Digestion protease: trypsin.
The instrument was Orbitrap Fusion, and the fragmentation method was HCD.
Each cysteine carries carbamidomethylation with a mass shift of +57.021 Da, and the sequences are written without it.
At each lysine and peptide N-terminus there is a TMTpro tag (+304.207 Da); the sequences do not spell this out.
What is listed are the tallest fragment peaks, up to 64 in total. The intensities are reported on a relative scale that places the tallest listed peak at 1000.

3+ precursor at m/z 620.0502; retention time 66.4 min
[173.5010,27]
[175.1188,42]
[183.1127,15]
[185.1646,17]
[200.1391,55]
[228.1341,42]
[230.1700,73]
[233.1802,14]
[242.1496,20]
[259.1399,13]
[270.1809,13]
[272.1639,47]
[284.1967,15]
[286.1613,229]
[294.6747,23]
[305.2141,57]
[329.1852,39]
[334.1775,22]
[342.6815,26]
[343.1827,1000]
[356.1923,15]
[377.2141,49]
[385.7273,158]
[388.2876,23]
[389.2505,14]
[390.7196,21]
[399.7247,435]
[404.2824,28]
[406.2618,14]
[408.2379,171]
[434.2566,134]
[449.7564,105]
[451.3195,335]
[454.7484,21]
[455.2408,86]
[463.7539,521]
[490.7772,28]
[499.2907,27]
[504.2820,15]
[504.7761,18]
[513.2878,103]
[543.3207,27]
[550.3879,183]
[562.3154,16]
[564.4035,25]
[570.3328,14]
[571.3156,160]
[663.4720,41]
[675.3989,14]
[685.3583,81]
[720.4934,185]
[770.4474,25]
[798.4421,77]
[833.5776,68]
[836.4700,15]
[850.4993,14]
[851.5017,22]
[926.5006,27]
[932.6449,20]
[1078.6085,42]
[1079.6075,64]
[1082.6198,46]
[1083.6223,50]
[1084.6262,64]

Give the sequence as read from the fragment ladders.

The precursor has m/z 620.0502 and charge 3+, which gives a neutral mass of 1857.129 Da.

The y-ion series, read from the C-terminus, with a start of 19.018 (water plus a proton):
y1 451.3195: +432.3017 = K(+304.21)
y2 550.3879: +99.0684 = V
y3 663.4720: +113.0841 = L/I
y4 720.4934: +57.0214 = G
y5 833.5776: +113.0842 = L/I
y6 932.6449: +99.0673 = V
Subtracting the last y ion from MH+: 925.49 = a gap of unknown composition

The b series goes from the N-terminus, and its starting value is a proton (1.007):
b1 434.2566: +433.2493 = E with the terminal +304.21
b2 571.3156: +137.0590 = H
b3 685.3583: +114.0427 = N
b4 798.4421: +113.0838 = L/I
b5 926.5006: +128.0585 = Q

The peptide in the match is EHNLQVLGLVK, at 1857.133 Da by calculation. The steps do not tell L from I, so the letters chosen there are not shown by the ladders.

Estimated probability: 99%
Identified fragments: 200.1391 -> int. NL-CO; 228.1341 -> int. NL; 242.1496 -> int. LQ; 270.1809 -> int. VLG; 284.1967 -> int. LGL; 286.1613 -> b2²⁺; 305.2141 -> tag ion; 334.1775 -> b3-H2O²⁺; 343.1827 -> b3²⁺; 356.1923 -> int. NLQ; 390.7196 -> b4-H2O²⁺; 399.7247 -> b4²⁺; 406.2618 -> a1; 434.2566 -> b1; 451.3195 -> y1; 454.7484 -> b5-H2O²⁺; 455.2408 -> b5-NH3²⁺; 463.7539 -> b5²⁺; 504.2820 -> b6-H2O²⁺; 504.7761 -> b6-NH3²⁺; 513.2878 -> b6²⁺; 543.3207 -> a2; 550.3879 -> y2; 571.3156 -> b2; 663.4720 -> y3; 685.3583 -> b3; 720.4934 -> y4; 770.4474 -> a4; 798.4421 -> b4; 833.5776 -> y5; 926.5006 -> b5; 932.6449 -> y6